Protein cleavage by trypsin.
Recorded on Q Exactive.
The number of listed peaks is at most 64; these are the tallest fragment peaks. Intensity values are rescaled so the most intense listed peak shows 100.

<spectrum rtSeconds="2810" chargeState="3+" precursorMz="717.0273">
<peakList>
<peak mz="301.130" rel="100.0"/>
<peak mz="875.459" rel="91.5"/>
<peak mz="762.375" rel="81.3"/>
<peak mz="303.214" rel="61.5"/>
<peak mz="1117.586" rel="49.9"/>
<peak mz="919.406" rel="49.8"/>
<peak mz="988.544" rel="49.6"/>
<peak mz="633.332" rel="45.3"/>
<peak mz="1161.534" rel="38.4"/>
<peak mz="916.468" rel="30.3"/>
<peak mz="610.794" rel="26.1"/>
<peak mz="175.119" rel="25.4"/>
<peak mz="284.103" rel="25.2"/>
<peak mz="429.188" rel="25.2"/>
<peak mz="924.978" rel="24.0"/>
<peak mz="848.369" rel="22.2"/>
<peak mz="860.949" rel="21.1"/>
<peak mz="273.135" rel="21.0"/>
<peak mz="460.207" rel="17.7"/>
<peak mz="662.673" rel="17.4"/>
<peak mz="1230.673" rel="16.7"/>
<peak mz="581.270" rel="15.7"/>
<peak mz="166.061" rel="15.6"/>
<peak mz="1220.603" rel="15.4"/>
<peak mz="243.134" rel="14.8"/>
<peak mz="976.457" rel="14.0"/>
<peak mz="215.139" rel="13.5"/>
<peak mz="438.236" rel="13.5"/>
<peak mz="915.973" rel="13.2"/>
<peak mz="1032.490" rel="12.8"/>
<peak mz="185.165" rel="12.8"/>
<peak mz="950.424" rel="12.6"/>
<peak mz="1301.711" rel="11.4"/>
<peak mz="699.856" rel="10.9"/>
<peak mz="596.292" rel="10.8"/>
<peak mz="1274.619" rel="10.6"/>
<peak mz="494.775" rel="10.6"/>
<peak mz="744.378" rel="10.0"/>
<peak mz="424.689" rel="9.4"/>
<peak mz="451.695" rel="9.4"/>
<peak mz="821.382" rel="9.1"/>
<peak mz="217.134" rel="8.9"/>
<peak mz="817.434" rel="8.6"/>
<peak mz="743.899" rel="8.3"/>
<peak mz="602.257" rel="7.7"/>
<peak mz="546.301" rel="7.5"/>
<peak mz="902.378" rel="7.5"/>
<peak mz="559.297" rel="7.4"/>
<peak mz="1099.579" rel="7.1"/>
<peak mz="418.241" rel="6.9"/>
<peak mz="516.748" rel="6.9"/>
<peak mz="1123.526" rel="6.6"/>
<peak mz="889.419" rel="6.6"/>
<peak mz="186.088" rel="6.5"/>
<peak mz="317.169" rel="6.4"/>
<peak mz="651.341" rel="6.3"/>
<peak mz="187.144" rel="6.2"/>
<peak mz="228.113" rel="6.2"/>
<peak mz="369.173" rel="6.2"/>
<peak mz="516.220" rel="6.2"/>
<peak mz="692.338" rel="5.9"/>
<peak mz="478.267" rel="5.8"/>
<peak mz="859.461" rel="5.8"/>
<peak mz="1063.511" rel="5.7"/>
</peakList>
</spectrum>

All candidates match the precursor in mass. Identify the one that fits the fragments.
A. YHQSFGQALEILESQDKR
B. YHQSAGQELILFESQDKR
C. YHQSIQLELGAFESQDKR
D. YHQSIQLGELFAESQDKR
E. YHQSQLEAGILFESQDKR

A - YHQSFGQALEILESQDKR. Looking at matched b and y ions, we get 31 for A, 13 for B, 13 for C, 13 for D and 13 for E.

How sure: high, 99%
Identified fragments: 301.130 = b2+, 875.459 = y7+, 762.375 = y6+, 303.214 = y2+, 1117.586 = y9+, 919.406 = b8+, 988.544 = y8+, 633.332 = y5+, 1161.534 = b10+, 916.468 = y16-NH3++, 175.119 = y1+, 429.188 = b3+, 924.978 = y16++, 848.369 = b7+, 860.949 = y15++, 273.135 = a2+, 460.207 = b8++, 662.673 = y17+++, 1230.673 = y10+, 581.270 = b10++, 243.134 = int(LE), 215.139 = int(LE-CO), 438.236 = y7++, 915.973 = y16-H2O++, 1032.490 = b9+, 1301.711 = y11+, 1274.619 = b11+, 494.775 = y8++, 424.689 = b7++, 451.695 = b8-NH3++, 817.434 = y14++, 743.899 = y13++, 546.301 = y4+, 902.378 = b8-NH3+, 559.297 = y9++, 1099.579 = y9-H2O+, 418.241 = y3+, 516.748 = b9++, 186.088 = int(GQ), 317.169 = y5++, 516.220 = b4+